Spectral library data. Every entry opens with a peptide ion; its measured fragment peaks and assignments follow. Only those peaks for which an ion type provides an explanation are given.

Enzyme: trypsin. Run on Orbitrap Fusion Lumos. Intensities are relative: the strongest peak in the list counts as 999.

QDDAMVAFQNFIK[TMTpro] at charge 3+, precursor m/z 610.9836
	{120.081, 414} Imm-F
	{302.098, 82} internal DDA
	{305.215, 44} whole tag
	{342.093, 69} b3-NH3
	{412.147, 49} b4-H2O
	{413.130, 168} b4-NH3
	{430.156, 101} b4
	{451.319, 999} y1
	{533.202, 42} a5
	{543.186, 60} b5-H2O
	{544.173, 36} b5-NH3
	{561.194, 61} b5
	{564.403, 528} y2
	{642.253, 35} b6-H2O
	{643.237, 49} b6-NH3
	{660.262, 41} b6
	{711.472, 102} y3
	{713.294, 65} b7-H2O
	{731.302, 75} b7
	{825.511, 66} y4
Match confidence: 99%

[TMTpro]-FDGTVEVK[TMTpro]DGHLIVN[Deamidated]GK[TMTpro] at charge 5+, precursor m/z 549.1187
	{110.071, 202} Imm-H
	{226.163, 93} y1++
	{254.674, 51} y2++
	{305.214, 308} whole tag
	{308.171, 66} internal GHL
	{451.319, 999} y1
	{452.282, 302} b1
	{508.340, 656} y2
	{567.309, 315} b2
	{623.368, 871} y3
	{640.045, 93} y12+++
	{673.066, 130} y13+++
	{697.384, 110} a4
	{704.424, 119} y4-H2O
	{707.366, 451} b4-H2O
	{722.436, 557} y4
	{725.376, 564} b4
	{819.950, 151} b10-H2O++
	{828.955, 256} b10++
	{835.521, 220} y5
	{948.603, 87} y6
	{953.488, 88} b6
Match confidence: 99%

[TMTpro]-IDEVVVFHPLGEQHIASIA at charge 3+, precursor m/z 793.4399
	{110.071, 805} Imm-H
	{120.080, 247} Imm-F
	{305.213, 185} whole tag
	{418.297, 119} b1
	{525.266, 71} internal PLGEQ
	{533.325, 109} b2
	{622.352, 173} b8++
	{662.368, 173} b3
	{761.434, 576} b4
	{820.451, 293} b12++
	{860.502, 568} b5
	{884.486, 732} b13++
	{884.983, 999} b13++ isotope
	{953.016, 117} b14++
	{953.511, 184} b14++ isotope
	{959.572, 406} b6
	{1106.641, 266} b7
	{1135.606, 79} y11
	{1243.700, 69} b8
Match confidence: 99%

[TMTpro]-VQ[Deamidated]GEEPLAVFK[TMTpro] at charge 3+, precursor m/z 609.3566
	{183.149, 107} internal PL-CO
	{211.143, 104} internal PL
	{282.181, 87} internal PLA
	{305.214, 70} whole tag
	{316.113, 25} internal Q[Deamidated]GE
	{376.288, 39} a1
	{404.283, 133} b1
	{451.320, 401} y1
	{533.328, 90} b2
	{590.350, 57} b3
	{598.388, 603} y2
	{691.393, 32} a4
	{697.457, 188} y3
	{701.376, 29} b4-H2O
	{719.389, 296} b4
	{768.494, 142} y4
	{820.440, 81} a5
	{830.421, 57} b5-H2O
	{848.432, 999} b5
	{881.578, 48} y5
	{1058.569, 51} b7
Match confidence: 99%

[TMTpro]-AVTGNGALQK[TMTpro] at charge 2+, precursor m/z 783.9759
	{305.214, 277} whole tag
	{348.259, 229} a1
	{376.252, 999} b1
	{451.320, 776} y1
	{475.321, 743} b2
	{562.354, 216} y2-NH3
	{579.379, 523} y2
	{633.388, 196} b4
	{692.461, 531} y3
	{747.428, 285} b5
	{774.976, 233} precursor-H2O++
	{775.459, 495} precursor-NH3++
	{804.451, 194} b6
	{820.520, 387} y5
	{875.491, 967} b7
	{988.578, 704} b8
	{991.583, 549} y7
	{1092.632, 382} y8
	{1116.629, 362} b9
	{1191.709, 263} y9
Match confidence: 99%